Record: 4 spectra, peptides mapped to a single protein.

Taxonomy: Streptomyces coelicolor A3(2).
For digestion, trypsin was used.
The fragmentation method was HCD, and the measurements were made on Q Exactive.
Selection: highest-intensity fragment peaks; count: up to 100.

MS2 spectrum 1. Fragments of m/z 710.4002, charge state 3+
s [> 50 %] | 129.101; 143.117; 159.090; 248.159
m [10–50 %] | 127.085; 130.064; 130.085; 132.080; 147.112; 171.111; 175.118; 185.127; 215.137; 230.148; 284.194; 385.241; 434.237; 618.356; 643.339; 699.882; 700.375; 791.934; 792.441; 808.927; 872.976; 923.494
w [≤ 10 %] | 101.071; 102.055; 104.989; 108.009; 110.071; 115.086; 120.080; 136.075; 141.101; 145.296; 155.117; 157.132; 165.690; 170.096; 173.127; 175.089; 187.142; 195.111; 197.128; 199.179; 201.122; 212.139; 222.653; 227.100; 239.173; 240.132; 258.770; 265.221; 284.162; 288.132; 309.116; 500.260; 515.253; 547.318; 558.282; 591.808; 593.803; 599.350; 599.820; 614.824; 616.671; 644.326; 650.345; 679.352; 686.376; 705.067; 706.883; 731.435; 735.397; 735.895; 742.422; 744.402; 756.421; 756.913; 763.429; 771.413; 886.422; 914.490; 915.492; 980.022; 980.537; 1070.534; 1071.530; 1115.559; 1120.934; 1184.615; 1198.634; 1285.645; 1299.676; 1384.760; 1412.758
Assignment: GLITKEERTQELIAIWTK 99%
Peaks accounted for:
- 101.071: Q immonium
- 102.055: E immonium
- 129.101: y1-H2O
- 130.085: y1-NH3
- 143.117: a2
- 147.112: y1
- 157.132: IA-CO internal
- 159.090: W immonium
- 171.111: b2
- 185.127: IA internal
- 187.142: IT-CO internal
- 197.128: IT-H2O internal
- 215.137: IT internal
- 230.148: y2-H2O
- 248.159: y2
- 284.194: b3
- 288.132: WT internal
- 385.241: b4
- 434.237: y3
- 515.253: ERTQ internal
- 547.318: y4
- 618.356: y5
- 643.339: b11++
- 699.882: b12++
- 731.435: y6
- 735.397: y12-H2O++
- 735.895: y12-NH3++
- 744.402: y12++
- 756.421: b13++
- 771.413: b7
- 791.934: b14++
- 792.441: b14++ isotope
- 808.927: y13++
- 872.976: y14++
- 914.490: y15-H2O++
- 923.494: y15++

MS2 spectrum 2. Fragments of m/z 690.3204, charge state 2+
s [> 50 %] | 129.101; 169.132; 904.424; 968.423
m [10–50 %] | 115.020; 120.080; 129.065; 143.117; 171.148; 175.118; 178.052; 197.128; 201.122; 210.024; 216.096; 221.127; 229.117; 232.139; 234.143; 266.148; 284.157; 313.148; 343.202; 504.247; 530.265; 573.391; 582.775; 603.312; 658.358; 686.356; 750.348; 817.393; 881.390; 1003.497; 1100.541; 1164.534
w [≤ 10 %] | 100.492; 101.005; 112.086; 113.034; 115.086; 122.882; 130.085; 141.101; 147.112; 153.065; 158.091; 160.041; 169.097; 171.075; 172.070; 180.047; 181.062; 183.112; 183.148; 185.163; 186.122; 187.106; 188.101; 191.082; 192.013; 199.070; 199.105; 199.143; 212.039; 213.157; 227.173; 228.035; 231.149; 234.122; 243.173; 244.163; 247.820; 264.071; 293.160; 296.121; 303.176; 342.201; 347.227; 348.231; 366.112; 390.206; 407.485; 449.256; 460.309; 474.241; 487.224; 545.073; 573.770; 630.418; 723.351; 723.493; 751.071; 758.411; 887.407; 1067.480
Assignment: TNPVSMM(ox)VNSGAR 98%
Peaks accounted for:
- 112.086: R-NH3 immonium
- 158.091: y1-NH3
- 175.118: y1
- 188.101: a2
- 199.070: b2-NH3
- 216.096: b2
- 266.148: PVS-H2O internal
- 284.157: PVS internal
- 293.160: y6-H2O++
- 296.121: b3-NH3
- 303.176: y3
- 313.148: b3
- 366.112: SMM(ox) internal
- 390.206: y4
- 487.224: y5-NH3
- 504.247: y5
- 573.770: y11-H2O++
- 582.775: y11++
- 603.312: y6
- 686.356: y7-CH4SO
- 750.348: y7
- 817.393: y8-CH4SO
- 881.390: y8
- 904.424: y9-CH4SO
- 968.423: y9
- 1067.480: y10
- 1100.541: y11-CH4SO
- 1164.534: y11

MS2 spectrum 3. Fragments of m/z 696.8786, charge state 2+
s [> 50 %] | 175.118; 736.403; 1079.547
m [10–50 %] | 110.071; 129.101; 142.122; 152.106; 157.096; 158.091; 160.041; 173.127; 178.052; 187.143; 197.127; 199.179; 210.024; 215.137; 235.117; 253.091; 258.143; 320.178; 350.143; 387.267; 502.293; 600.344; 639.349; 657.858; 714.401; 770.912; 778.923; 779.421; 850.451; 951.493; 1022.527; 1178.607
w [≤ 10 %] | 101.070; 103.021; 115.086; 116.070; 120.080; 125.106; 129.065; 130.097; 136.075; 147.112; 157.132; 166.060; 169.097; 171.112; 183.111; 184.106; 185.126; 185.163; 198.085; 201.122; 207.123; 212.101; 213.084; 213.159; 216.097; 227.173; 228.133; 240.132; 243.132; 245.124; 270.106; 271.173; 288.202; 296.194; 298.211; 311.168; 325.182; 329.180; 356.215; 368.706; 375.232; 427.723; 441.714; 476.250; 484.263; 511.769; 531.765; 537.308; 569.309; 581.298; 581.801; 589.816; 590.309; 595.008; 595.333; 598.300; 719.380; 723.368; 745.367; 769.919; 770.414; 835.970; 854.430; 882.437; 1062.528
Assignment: LTVGATNPHDVLR 99%
Peaks accounted for:
- 101.070: GA-CO internal
- 110.071: H immonium
- 129.065: GA internal
- 129.101: VG-CO internal
- 157.096: VG internal
- 158.091: y1-NH3
- 173.127: TV-CO internal
- 175.118: y1
- 183.111: TV-H2O internal
- 184.106: NP-CO internal
- 185.163: VL-CO internal
- 187.143: a2
- 197.127: b2-H2O
- 198.085: TN-H2O internal
- 201.122: TV internal
- 207.123: PH-CO internal
- 212.101: NP internal
- 213.159: VL internal
- 215.137: b2
- 216.097: TN internal
- 228.133: VGA internal
- 235.117: PH internal
- 240.132: TVG-H2O internal
- 253.091: HD internal
- 258.143: TVG internal
- 271.173: y2-NH3
- 288.202: y2
- 296.194: b3-H2O
- 329.180: TVGA internal
- 350.143: PHD internal
- 368.706: y6++
- 387.267: y3
- 476.250: y8++
- 502.293: y4
- 511.769: y9++
- 531.765: y10-NH3++
- 581.298: y11-NH3++
- 581.801: y11-NH3++ isotope
- 589.816: y11++
- 639.349: y5
- 719.380: y6-NH3
- 736.403: y6
- 850.451: y7
- 951.493: y8
- 1022.527: y9
- 1062.528: y10-NH3
- 1079.547: y10
- 1178.607: y11

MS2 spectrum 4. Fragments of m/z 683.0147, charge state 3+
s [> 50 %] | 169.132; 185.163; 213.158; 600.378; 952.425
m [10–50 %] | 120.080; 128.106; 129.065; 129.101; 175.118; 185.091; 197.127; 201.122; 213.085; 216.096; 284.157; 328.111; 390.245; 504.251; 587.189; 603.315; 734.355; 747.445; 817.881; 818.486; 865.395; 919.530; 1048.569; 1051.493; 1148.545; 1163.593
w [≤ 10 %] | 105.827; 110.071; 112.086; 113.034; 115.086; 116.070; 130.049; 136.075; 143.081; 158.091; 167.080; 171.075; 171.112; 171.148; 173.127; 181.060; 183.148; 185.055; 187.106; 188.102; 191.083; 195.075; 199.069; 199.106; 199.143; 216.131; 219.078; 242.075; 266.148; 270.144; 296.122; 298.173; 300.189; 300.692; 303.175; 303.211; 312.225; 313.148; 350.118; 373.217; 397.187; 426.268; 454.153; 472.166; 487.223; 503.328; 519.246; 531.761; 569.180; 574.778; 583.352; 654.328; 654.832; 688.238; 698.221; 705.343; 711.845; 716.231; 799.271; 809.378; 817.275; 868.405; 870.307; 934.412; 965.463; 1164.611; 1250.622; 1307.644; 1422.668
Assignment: IVVTPDDGSDETAFPISKR 99%
Peaks accounted for:
- 112.086: R-NH3 immonium
- 120.080: F immonium
- 158.091: y1-NH3
- 171.112: TP-CO internal
- 171.148: VV-CO internal
- 173.127: VT-CO internal
- 175.118: y1
- 185.091: PD-CO internal
- 185.163: a2
- 199.106: TP internal
- 199.143: VV internal
- 201.122: VT internal
- 213.085: PD internal
- 213.158: b2
- 216.131: SK internal
- 298.173: VTP internal
- 300.189: VVT internal
- 300.692: y5++
- 303.211: y2
- 312.225: b3
- 328.111: PDD internal
- 373.217: y3-NH3
- 390.245: y3
- 426.268: PISK internal
- 472.166: PDDGS internal
- 503.328: y4
- 583.352: y5-NH3
- 587.189: PDDGSD internal
- 600.378: y5
- 654.328: y12++
- 654.832: y12++ isotope
- 711.845: y13++
- 747.445: y6
- 817.881: y15++
- 818.486: y7
- 868.405: y16++
- 919.530: y8
- 1048.569: y9
- 1163.593: y10
- 1250.622: y11
- 1307.644: y12
- 1422.668: y13
Probably mixed in: TNPVSMMVNSGAR, charge 2, m/z 682.32; its peaks: b2 216.096, y3 303.175, b3 313.148, y5 504.251, y6 603.315, y7 734.355, y8 865.395, y9 952.425, y10 1051.493, y11 1148.545

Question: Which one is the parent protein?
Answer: DNA-directed RNA polymerase subunit beta' (rpoC, Q8CJT1).

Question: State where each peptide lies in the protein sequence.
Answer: GLITKEERTQELIAIWTK (758-775), TNPVSMMVNSGAR (791-803), IVVTPDDGSDETAFPISKR (1059-1077), LTVGATNPHDVLR (1094-1106).

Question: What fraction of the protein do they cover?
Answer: Residue count: 63 covered of 1299 total (5%).